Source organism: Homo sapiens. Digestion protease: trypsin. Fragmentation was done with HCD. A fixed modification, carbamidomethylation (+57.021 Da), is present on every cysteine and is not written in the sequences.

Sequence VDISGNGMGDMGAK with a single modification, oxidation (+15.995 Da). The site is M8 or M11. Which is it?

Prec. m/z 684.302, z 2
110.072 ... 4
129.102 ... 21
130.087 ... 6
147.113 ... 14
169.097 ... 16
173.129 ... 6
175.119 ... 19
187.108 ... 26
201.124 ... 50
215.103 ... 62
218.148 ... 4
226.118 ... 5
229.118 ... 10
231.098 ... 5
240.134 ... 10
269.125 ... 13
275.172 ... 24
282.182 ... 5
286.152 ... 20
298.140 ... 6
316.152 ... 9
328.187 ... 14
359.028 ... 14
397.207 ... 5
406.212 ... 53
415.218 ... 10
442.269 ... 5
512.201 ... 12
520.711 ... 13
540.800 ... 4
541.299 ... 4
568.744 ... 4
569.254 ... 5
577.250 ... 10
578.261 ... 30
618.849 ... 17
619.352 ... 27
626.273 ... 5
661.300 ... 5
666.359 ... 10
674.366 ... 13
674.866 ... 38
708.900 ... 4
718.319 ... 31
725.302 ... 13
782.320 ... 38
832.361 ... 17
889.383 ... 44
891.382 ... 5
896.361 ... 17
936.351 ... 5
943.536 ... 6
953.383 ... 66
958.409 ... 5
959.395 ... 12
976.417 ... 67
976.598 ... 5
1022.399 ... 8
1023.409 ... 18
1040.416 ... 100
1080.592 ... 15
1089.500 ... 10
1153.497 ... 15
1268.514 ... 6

Assigned site M8: VDISGNGM[Oxidation]GDMGAK. The modification must be on M8, not on M11, to fit y4 at 406.212 and y6 at 578.261.

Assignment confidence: 0.99
What each peak is:
y11: 1040.42
y11-CH4SO: 976.42
y10: 953.38
b2: 215.10
y4: 406.21
y2-NH3: 201.12
y10-CH4SO: 889.38
y8: 782.32
y8-CH4SO: 718.32
y6: 578.26
a2: 187.11
y3: 275.17
y1-H2O: 129.10
y9-CH4SO: 832.36
y9: 896.36
y12: 1153.50
b3: 328.19
y1: 147.11
y7: 725.30
y11(2+): 520.71
y11-NH3(2+): 512.20
internal DI: 229.12
y12-CH4SO: 1089.50
y12(2+): 577.25
b4: 415.22
internal DIS: 316.15
y11-H2O: 1022.40
internal DIS-H2O: 298.14
y13: 1268.51
y1-NH3: 130.09
b6-NH3: 569.25
b4-H2O: 397.21
y7-CH4SO: 661.30
y10-NH3: 936.35
b7-NH3: 626.27
y12-NH3(2+): 568.74
y2: 218.15